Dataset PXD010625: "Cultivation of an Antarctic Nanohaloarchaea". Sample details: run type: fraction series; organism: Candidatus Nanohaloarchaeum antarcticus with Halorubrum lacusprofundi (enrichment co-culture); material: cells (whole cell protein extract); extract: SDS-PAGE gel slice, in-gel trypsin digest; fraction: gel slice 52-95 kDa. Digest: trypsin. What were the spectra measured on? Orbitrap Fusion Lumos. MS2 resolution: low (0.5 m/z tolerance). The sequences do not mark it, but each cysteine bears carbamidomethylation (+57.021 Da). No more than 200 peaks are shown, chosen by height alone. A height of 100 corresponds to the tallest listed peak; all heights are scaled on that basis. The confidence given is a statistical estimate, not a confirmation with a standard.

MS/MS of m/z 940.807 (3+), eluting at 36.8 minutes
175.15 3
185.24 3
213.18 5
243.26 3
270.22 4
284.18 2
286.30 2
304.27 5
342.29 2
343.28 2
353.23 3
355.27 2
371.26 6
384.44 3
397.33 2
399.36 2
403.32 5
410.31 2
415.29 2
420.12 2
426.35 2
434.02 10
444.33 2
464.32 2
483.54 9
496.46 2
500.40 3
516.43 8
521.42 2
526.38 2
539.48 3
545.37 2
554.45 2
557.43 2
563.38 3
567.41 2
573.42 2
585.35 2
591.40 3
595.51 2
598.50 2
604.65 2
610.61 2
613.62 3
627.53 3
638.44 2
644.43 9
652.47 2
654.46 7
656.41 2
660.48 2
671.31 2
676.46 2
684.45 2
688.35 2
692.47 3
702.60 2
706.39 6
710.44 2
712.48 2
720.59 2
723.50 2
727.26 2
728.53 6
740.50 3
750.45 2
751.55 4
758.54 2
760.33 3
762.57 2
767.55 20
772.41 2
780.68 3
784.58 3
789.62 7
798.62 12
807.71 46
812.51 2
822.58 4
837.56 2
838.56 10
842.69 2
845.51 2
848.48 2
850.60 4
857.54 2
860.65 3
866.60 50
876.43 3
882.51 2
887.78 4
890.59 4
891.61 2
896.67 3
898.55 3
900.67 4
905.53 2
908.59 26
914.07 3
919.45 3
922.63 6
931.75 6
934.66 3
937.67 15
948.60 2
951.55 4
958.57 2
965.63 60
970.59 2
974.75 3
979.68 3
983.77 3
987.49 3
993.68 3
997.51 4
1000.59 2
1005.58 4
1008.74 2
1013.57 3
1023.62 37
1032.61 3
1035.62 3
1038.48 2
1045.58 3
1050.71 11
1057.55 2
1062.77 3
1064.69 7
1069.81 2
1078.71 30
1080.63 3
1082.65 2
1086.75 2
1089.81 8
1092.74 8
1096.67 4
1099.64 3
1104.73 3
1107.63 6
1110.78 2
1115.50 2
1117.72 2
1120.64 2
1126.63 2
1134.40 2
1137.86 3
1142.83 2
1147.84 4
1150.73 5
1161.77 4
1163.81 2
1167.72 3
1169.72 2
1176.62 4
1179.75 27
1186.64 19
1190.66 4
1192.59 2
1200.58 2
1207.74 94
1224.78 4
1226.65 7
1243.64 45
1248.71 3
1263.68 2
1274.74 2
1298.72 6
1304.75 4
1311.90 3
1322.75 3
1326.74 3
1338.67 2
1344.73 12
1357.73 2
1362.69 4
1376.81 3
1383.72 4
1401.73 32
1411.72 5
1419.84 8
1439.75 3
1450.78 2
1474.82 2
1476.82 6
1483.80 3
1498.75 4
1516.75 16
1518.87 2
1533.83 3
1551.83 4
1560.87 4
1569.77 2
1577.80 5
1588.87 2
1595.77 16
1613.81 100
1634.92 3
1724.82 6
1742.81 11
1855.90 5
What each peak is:
175.15	y_1
304.27	y_2
403.32	y_3
516.43	y_4
644.43	y_5
908.59	y_7
1023.62	y_8
1186.64	y_9
1243.64	y_10
1344.73	y_11
1401.73	y_12
1516.75	y_13
1613.81	y_14
1742.81	y_15
1855.90	y_16
371.26	b_3
654.46	b_6
767.55	b_7
866.60	b_8
434.02	b_8(2+)
965.63	b_9
483.54	b_9(2+)
1078.71	b_10
1207.74	b_11
1304.75	b_12
1419.84	b_13
1476.82	b_14
1577.80	b_15
1634.92	b_16
1005.58	y_8-H2O
1226.65	y_10-NH3
1326.74	y_11-H2O
1595.77	y_14-H2O
798.62	y_14-H2O(2+)
353.23	b_3-H2O
343.28	a_3
838.56	a_8
937.67	a_9
1050.71	a_10
1179.75	a_11
807.71	y_14(2+) or y_6
ID: DVRPGELVVLEPDGTGYDTYQLVER
Certainty: secure, 99%
Could also be: -
Calculated monoisotopic mass: 2819.3978 Da
Explained intensity: 64%
Backbone bonds with an ion: 19 of 24
Measured neutral mass: 2819.399 Da